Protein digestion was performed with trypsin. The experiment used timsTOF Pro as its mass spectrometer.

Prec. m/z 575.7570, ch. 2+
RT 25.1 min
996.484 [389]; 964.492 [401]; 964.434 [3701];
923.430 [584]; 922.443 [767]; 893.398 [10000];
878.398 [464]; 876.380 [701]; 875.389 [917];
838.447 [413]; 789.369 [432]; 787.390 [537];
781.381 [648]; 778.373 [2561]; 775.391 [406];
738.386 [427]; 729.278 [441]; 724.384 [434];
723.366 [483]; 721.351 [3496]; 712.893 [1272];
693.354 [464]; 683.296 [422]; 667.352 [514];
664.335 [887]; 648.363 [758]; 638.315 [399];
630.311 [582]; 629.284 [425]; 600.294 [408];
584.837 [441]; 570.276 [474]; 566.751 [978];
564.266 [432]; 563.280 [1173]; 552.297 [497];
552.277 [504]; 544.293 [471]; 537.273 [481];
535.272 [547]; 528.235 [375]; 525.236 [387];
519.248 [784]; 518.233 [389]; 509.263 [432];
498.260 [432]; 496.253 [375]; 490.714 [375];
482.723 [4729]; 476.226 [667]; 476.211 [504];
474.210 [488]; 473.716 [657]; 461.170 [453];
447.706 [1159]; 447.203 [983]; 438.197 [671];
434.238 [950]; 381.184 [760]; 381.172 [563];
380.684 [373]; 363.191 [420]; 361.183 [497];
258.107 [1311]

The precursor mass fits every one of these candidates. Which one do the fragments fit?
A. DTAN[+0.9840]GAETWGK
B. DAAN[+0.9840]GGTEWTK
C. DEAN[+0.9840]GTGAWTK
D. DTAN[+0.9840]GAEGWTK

B; DAAN[+0.9840]GGTEWTK. How many b and y ions does each candidate match? 1 for A, 12 for B, 2 for C and 2 for D.

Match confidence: very high, 99%
Peak identities:
893.40	y8
482.72	y9 2+
964.43	y9
721.35	y6
778.37	y7
258.11	b3
563.28	y4
447.20	y8 2+
566.75	precursor-H2O 2+
434.24	y3
875.39	y8-H2O
664.34	y5
876.38	y8-NH3
438.20	y8-H2O 2+
473.72	y9-H2O 2+
381.17	y7-NH3 2+
361.18	y6 2+
474.21	y9-NH3 2+
518.23	y10 2+
380.68	y7-H2O 2+